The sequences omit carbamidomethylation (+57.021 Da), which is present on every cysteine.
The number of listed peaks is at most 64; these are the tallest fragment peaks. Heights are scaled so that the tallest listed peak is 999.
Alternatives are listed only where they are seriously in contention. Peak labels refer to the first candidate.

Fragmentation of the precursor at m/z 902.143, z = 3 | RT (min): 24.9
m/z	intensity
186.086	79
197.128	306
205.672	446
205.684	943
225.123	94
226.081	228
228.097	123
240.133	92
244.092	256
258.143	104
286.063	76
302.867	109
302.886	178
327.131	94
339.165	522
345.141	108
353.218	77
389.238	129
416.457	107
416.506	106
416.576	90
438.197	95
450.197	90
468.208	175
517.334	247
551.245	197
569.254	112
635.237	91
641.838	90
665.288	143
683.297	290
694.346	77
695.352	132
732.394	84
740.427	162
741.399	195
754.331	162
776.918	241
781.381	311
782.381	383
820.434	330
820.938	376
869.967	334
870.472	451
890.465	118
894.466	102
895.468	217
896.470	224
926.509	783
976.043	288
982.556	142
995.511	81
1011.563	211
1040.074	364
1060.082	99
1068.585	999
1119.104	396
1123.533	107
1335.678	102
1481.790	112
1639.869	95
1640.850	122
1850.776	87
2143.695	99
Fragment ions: y3 = 389.238; y4 = 517.334; y12 = 1481.790; y12(2+) = 741.399; y13(2+) = 776.918; y14 = 1639.869; y14(2+) = 820.434; y15(2+) = 869.967; y16(2+) = 926.509; y17(2+) = 976.043; y18(2+) = 1011.563; y19(2+) = 1040.074; y20(2+) = 1068.585; y21(2+) = 1119.104; b2 = 225.123; b3 = 339.165; b4 = 468.208; b5 = 569.254; b7 = 683.297; b8 = 754.331; y2-18 = 258.143; y12-18(2+) = 732.394; b4-18 = 450.197; b5-18 = 551.245; b7-18 = 665.288; a2 = 197.128; parent-17(3+) = 896.470; GGA internal = 186.086; NE-18 internal = 226.081; NE internal = 244.092; NET-18 internal = 327.131; NET internal = 345.141; y14(2+)+i = 820.938; y15(2+)+i = 870.472
Peptide: (pyro)-QLNETGGAVLVSAPIRPEEQDKLEK
Confidence: 0.99
Other possibilities: nothing close
Chemical formula: C117H194N32O41; Monoisotopic mass: 2703.4079 Da; Matched intensity: 64%; Protein's organism: Mus musculus; Measured neutral mass: 2703.407 Da

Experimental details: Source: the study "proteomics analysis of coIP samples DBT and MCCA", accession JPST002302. Biological source: Mus musculus. Conditions of this sample: genotype: wild type; treatment: anti-MCCA antibody pull-down. The protease here was trypsin. The instrument in this experiment was Q Exactive; ions were fragmented by HCD.